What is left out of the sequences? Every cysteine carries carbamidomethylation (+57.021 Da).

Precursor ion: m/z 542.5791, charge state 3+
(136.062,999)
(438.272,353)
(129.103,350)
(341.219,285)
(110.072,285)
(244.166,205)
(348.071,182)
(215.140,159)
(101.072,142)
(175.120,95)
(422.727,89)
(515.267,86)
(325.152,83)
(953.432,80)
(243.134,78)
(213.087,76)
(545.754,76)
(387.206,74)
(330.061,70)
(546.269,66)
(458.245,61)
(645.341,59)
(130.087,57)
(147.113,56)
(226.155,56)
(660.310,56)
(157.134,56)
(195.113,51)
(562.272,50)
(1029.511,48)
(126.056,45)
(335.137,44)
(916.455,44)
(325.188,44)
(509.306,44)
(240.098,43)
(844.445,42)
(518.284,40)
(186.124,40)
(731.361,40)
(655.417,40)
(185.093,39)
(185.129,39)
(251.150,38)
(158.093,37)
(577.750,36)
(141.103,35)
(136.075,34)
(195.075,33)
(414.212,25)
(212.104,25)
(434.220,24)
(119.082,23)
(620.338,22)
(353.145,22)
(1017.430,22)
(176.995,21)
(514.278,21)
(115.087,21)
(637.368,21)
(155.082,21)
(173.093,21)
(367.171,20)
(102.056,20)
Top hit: IETQHGM[Oxidation]NHQMQR, 98%
Precursor error: -2.7 ppm
Explained intensity: 22%
Cleavages seen: 6 of 12
Source protein: DUF8032 domain-containing protein (NCU02644, V5IQU8)
Protein's organism: Neurospora crassa
Residues whose order the peaks leave open: I1-E2, T3-Q4, G6-H9, M11-Q12
Peaks accounted for: 101.072 -> Imm-Q, 102.056 -> Imm-E, 110.072 -> Imm-H, 158.093 -> y1-NH3, 175.120 -> y1, 215.140 -> a2, 243.134 -> b2, 325.152 -> b6-NH3++, 434.220 -> y3, 545.754 -> y9-CH4SO++, 562.272 -> y4, 577.750 -> y9++, 953.432 -> y8-CH4SO, 1017.430 -> y8

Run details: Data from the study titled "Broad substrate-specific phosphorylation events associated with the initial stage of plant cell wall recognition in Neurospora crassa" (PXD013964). The biological source of the sample is Neurospora crassa. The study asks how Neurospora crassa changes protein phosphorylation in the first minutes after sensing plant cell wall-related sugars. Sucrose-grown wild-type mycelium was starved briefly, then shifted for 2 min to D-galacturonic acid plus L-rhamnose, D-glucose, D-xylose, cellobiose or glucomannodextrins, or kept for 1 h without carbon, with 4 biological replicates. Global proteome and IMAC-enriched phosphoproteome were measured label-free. Peptides were generated by digestion with trypsin. MS instrument: Q Exactive.